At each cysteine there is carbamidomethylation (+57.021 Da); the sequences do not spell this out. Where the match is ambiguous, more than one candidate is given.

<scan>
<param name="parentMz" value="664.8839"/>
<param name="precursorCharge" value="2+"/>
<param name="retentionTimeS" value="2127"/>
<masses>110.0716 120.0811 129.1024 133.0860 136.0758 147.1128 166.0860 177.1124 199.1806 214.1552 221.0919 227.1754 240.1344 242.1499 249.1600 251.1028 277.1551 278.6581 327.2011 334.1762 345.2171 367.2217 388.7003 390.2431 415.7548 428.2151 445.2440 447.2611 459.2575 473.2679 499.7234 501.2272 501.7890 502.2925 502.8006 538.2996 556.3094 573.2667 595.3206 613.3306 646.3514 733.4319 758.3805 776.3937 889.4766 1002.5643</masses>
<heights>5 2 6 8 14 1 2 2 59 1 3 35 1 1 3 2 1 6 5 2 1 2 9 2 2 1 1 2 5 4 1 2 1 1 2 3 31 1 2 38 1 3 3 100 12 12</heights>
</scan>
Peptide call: [+42.0106]-KGVLLYGPPGTGK, uncertain / [+42.0106]-KGVILYGPPGTGK, uncertain / K[+42.0106]GVLLYGPPGTGK, outside chance
What each peak is for the first candidate:
- y1-H2O, 129.1024
- Imm-Y, 136.0758
- y1, 147.1128
- internal LL-CO, 199.1806
- internal YG, 221.0919
- internal LL, 227.1754
- internal LY-CO, 249.1600
- internal LY, 277.1551
- y6++, 278.6581
- b3, 327.2011
- internal LYG, 334.1762
- y8++, 388.7003
- y9++, 445.2440
- internal LLYG, 447.2611
- y5, 459.2575
- y10++, 501.7890
- y10++ M+1, 502.2925
- y6-H2O, 538.2996
- y6, 556.3094
- y7-H2O, 595.3206
- y7, 613.3306
- y8-H2O, 758.3805
- y8, 776.3937
- y9, 889.4766
- y10, 1002.5643

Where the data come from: Sample from Homo sapiens. Recorded for this sample: strain: SUP-B15; material: cells; extract: HLA class I bound peptides (immunoprecipitation); method: Q Exactive. The data were collected using HCD fragmentation.